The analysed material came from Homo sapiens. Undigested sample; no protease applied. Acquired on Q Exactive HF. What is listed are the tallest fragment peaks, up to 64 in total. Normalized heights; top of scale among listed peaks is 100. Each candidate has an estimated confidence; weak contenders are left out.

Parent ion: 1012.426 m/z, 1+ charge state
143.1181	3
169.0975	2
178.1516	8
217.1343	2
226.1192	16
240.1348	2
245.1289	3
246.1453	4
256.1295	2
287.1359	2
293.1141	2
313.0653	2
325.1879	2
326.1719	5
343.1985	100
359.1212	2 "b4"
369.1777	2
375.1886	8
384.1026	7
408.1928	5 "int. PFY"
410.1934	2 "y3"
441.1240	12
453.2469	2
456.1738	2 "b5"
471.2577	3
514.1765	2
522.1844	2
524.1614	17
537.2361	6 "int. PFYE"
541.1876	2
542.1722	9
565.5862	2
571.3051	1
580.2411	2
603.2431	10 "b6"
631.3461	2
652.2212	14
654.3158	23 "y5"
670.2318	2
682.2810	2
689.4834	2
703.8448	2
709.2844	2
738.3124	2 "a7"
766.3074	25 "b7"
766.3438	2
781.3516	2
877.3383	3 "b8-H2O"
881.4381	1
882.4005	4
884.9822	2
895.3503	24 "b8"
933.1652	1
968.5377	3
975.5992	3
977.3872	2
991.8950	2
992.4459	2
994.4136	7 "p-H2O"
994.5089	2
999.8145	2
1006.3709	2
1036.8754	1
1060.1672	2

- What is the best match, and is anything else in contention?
  GEGDPFYEV [99%]

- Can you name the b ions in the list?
  b4, b5, b6, b7 and b8.

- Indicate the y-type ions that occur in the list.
  y3 and y5.

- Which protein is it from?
  Metal transporter CNNM1 (CNNM1, Q9NRU3), residues 539 to 547 (shared; other genes: 3).

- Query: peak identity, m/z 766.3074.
  m/z 766.3074 is identified as b7, representing the first 7 residues (GEGDPFY), charge 1+.